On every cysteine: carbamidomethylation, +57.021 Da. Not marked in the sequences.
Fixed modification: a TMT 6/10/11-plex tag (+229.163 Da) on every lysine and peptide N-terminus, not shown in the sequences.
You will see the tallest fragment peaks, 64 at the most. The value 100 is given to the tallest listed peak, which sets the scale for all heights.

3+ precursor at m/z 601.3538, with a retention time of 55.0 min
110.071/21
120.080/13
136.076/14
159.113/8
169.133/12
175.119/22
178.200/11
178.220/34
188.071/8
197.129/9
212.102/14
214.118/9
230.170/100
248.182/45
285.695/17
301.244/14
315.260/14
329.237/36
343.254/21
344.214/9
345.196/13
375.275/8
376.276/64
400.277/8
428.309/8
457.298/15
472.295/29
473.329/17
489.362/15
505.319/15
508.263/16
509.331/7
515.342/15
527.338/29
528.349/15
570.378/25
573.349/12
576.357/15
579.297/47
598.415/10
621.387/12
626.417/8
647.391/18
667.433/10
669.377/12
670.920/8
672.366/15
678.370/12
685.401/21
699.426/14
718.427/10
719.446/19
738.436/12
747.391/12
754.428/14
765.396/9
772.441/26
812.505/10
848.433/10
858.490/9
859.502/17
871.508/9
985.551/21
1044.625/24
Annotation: 376.276 = y1+; 505.319 = y2+; 576.357 = y3+; 647.391 = y4+; 718.427 = y5+; 344.214 = b1+; 457.298 = b2+; 570.378 = b3+; 685.401 = b4+; 772.441 = b5+; 871.508 = b6+; 985.551 = b7+; 754.428 = b5-H2O+; 214.118 = AAA internal; 230.170 = tag ion
Best hit: NILDSVNVAAAEK (prob. 0.99)
Chemical formula: C73[13C]8H138N18[15N]2O25 | Calculated monoisotopic mass: 1801.0351 Da | Precursor error: +2.5 ppm | Explained intensity: 32% | Bonds covered: 12 of 12 | From protein: Mitofusin-1 (Mfn1, Q811U4) | Protein's organism: Mus musculus | Order not fixed by the main ion series: none

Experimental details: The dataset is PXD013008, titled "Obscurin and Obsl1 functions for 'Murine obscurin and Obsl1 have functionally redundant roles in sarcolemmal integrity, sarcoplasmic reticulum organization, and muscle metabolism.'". Organism of origin: Mus musculus. Sample conditions: run type: fraction series; material: soleus muscle. Cleavage enzyme: trypsin. Instrument = LTQ Orbitrap Elite; fragmentation = HCD.